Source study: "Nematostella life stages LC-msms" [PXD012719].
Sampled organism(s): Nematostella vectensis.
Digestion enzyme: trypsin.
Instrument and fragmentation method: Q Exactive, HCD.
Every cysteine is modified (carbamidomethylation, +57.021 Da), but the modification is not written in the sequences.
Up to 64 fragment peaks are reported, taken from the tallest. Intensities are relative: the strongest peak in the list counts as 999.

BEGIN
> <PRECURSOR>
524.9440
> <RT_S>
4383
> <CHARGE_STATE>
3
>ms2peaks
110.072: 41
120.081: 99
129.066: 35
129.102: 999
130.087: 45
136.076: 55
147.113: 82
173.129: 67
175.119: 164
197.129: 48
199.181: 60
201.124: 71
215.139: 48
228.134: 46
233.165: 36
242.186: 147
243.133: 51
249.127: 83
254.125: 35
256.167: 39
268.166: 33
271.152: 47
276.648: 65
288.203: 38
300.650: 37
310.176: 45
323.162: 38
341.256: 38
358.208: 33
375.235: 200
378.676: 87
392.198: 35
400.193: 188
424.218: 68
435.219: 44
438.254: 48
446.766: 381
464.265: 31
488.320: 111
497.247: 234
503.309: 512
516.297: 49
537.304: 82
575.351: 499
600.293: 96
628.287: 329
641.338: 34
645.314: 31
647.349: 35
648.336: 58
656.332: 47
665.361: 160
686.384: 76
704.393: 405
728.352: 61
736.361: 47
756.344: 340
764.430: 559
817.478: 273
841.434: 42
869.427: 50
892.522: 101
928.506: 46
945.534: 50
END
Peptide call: NREPMQLESLSIR
Certainty: very strong, 99%
Other possibilities: -
PTMs: none | Monoisotopic mass: 1571.8090 Da | Explained intensity: 47% | Order not shown by the fragments: N1-R2
Annotation:
* 173.129 = internal SL-CO
* 175.119 = y1
* 201.124 = internal SL
* 215.139 = internal LE-CO
* 243.133 = internal LE
* 249.127 = b4++
* 254.125 = b2-NH3
* 271.152 = b2
* 288.203 = y2
* 358.208 = y3-NH3
* 375.235 = y3
* 378.676 = b6++
* 400.193 = b3
* 435.219 = b7++
* 464.265 = y8-H2O++
* 488.320 = y4
* 497.247 = b4
* 575.351 = y5
* 600.293 = a5
* 628.287 = b5
* 686.384 = y6-H2O
* 704.393 = y6
* 728.352 = a6
* 756.344 = b6
* 817.478 = y7
* 841.434 = a7
* 869.427 = b7
* 928.506 = y8-NH3
* 945.534 = y8